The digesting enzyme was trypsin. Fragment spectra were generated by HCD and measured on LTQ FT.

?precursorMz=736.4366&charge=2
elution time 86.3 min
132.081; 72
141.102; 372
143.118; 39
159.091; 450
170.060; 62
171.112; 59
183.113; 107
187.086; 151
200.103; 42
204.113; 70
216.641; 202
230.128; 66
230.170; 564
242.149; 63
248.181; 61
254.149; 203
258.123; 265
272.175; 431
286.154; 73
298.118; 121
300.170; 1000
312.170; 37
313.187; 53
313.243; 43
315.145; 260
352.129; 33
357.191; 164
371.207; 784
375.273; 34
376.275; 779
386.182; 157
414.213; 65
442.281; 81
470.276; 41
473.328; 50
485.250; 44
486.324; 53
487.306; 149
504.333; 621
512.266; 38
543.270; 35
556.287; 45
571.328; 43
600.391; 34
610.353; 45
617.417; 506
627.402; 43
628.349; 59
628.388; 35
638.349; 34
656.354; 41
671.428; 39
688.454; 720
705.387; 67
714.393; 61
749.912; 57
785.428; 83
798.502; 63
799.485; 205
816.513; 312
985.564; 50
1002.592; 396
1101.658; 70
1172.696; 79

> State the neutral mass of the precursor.
Evaluating 2 × (m/z − 1.00728) gives 1470.859 Da.

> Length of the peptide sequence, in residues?
The peptide is 10 residues long.

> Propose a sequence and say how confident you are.
1) IWAVWQALQK(+229.16) (0.99)

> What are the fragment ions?
143.118 int. AV-CO, 159.091 W immonium, 171.112 int. AV, 200.103 int. QA, 230.128 int. WA-CO, 230.170 cleaved tag, 242.149 int. LQ, 258.123 int. WA, 272.175 a2, 286.154 int. VW, 300.170 b2, 313.187 int. QAL, 315.145 int. WQ, 357.191 int. WAV, 371.207 b3, 376.275 y1, 386.182 int. WQA, 414.213 int. VWQ, 442.281 a4, 470.276 b4, 485.250 int. AVWQ, 486.324 y2-H2O, 487.306 y2-NH3, 504.333 y2, 543.270 int. WAVW, 600.391 y3-NH3, 617.417 y3, 638.349 b5-H2O, 656.354 b5, 671.428 y4-NH3, 688.454 y4, 799.485 y5-NH3, 816.513 y5, 985.564 y6-NH3, 1002.592 y6, 1101.658 y7, 1172.696 y8